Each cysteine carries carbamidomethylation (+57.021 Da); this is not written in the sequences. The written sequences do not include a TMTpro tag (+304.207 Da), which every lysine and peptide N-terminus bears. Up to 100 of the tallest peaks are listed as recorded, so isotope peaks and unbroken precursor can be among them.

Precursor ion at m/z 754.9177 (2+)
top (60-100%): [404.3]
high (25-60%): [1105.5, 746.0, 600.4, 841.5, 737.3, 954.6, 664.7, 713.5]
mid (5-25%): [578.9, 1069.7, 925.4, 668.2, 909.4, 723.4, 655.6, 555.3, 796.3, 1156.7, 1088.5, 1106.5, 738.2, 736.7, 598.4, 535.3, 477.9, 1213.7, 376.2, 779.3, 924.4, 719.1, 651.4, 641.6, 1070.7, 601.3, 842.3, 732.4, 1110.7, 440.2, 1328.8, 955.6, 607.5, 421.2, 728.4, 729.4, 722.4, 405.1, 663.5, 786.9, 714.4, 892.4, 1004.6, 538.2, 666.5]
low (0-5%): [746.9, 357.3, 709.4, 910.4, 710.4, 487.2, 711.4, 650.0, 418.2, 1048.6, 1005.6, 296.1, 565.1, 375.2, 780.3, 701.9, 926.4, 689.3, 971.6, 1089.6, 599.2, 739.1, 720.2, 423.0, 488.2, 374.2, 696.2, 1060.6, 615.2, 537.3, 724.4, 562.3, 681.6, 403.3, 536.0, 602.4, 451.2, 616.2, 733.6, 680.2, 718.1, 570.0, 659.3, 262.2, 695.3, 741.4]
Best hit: VPVLQLDSGNY
Match confidence: 0.99
Mods: only the fixed ones; Error: +0.1 ppm; Share of listed intensity explained: 56%; Bonds covered: 8 of 10; Organism: Homo sapiens; Measured neutral mass: 1507.821 Da; Order not fixed by the main ion series: P2-V3, N10-Y11
Peak identities: 404.3: b1+ | 1105.5: y10+ | 746.0: prec-H2O++ | 600.4: b3+ | 841.5: b5+ | 954.6: b6+ | 713.5: b4+ | 1069.7: b7+ | 668.2: y6+ | 909.4: y8+ | 555.3: y5+ | 796.3: y7+ | 1156.7: b8+ | 1088.5: y10-NH3+ | 1106.5: y10+ isotope | 1213.7: b9+ | 376.2: a1+ | 779.3: y7-NH3+ | 1070.7: b7+ isotope | 601.3: b3+ isotope | 440.2: y4+ | 955.6: b6+ isotope | 405.1: b1+ isotope | 714.4: b4+ isotope | 892.4: y8-NH3+ | 538.2: y5-NH3+ | 910.4: y8+ isotope | 296.1: y2+ | 780.3: y7-NH3+ isotope | 1089.6: y10-NH3+ isotope

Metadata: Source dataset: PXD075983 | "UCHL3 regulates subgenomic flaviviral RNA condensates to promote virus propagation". The sample was taken from Homo sapiens. Recorded for this sample: strain: HEK293; material: streptavidin pulldown of cell lysate; extract: biotinylated proteins (BASU proximity labelling, streptavidin enrichment); mixed conditions: ZIKV sfRNA-BoxB or control RNA motif, Zika virus or mock infection. enzyme=trypsin. Peptides were fragmented with CID and the spectra were recorded on Q Exactive HF. Expect fragment mass errors of up to 0.5 m/z.